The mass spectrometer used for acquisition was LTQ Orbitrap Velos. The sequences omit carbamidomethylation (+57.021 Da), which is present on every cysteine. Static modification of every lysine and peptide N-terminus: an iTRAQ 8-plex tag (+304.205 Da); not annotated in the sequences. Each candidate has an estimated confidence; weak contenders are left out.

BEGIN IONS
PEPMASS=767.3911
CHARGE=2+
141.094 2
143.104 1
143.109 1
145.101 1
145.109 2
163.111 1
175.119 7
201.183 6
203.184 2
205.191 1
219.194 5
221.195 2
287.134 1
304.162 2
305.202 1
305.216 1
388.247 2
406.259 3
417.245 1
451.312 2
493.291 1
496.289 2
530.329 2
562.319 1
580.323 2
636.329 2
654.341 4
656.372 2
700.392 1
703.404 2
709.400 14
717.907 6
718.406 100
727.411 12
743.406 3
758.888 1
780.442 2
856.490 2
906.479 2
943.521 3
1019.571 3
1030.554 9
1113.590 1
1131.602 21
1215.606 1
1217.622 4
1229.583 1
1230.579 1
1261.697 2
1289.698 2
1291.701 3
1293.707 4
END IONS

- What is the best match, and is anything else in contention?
  TSSLSGS[Phospho]LLER [fairly confident]

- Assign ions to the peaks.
  175.119: y(1)
287.134: y(2)-17
304.162: y(2)
305.216: whole tag
406.259: b(1)
417.245: y(3)
493.291: b(2)
530.329: y(4)
580.323: b(3)
656.372: y(6)-98
718.406: prec-98(2+)
743.406: y(7)-98
758.888: prec-17(2+)
780.442: b(5)
856.490: y(8)-98
906.479: b(7)-98
943.521: y(9)-98
1019.571: b(8)-98
1030.554: y(10)-98
1261.697: b(10)-98

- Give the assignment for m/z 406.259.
  The ion at m/z 406.259 is b(1), corresponding to the first residue (T), charge 1+.